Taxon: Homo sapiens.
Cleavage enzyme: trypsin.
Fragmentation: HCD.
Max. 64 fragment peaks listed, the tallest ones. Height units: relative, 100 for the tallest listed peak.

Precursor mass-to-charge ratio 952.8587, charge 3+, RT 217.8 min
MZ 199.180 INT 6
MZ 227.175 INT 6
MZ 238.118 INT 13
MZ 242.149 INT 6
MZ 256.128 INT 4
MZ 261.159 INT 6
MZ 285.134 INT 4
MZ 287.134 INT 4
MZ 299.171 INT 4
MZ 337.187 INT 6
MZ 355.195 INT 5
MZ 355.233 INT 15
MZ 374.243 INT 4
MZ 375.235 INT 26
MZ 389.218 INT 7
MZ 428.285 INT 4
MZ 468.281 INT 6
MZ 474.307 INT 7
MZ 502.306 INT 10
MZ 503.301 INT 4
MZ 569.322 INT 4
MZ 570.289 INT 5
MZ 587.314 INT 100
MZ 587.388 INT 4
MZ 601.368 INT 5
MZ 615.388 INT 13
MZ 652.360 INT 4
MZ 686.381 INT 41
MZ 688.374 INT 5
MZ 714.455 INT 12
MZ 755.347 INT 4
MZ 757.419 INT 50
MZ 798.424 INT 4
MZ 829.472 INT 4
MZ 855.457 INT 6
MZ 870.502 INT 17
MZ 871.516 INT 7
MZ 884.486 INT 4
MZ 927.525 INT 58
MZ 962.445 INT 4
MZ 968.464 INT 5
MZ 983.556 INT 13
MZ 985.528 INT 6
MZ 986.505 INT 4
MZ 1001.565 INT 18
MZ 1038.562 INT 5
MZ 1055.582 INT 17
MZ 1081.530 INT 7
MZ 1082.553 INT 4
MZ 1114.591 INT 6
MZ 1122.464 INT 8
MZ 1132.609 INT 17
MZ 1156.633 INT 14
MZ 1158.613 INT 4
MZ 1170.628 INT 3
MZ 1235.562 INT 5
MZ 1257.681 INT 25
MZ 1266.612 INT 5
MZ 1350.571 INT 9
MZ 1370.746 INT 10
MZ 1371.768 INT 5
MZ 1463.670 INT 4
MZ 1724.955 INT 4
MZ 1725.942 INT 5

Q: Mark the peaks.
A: 375.24 = y3, 587.31 = y5, 686.38 = y6, 757.42 = y7, 870.50 = y8, 927.53 = y9, 1055.58 = y10, 1156.63 = y11, 1257.68 = y12, 1724.96 = y17, 227.18 = b2, 355.23 = b3, 502.31 = b4, 615.39 = b5, 714.46 = b6, 829.47 = b7, 1001.57 = b9, 1132.61 = b10, 570.29 = y5-NH3, 1038.56 = y10-NH3, 983.56 = b9-H2O, 1114.59 = b10-H2O, 199.18 = a2, 474.31 = a4, 587.39 = a5, 238.12 = int PAS-H2O, 242.15 = int LQ, 256.13 = int PAS, 261.16 = int FL, 287.13 = int TQG, 299.17 = int QGL, 355.20 = int PASV, 389.22 = int LQF, 468.28 = int PASVI

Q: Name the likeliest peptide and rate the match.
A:
#1 LLQFLVDTAMPASVITTQGLAVPDTVR (99%)

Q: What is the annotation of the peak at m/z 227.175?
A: m/z 227.175 represents b2, namely the first 2 residues (LL), charge 1+.

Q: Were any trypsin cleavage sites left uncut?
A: No missed sites.

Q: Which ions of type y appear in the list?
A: y3, y5, y6, y7, y8, y9, y10, y11, y12 and y17.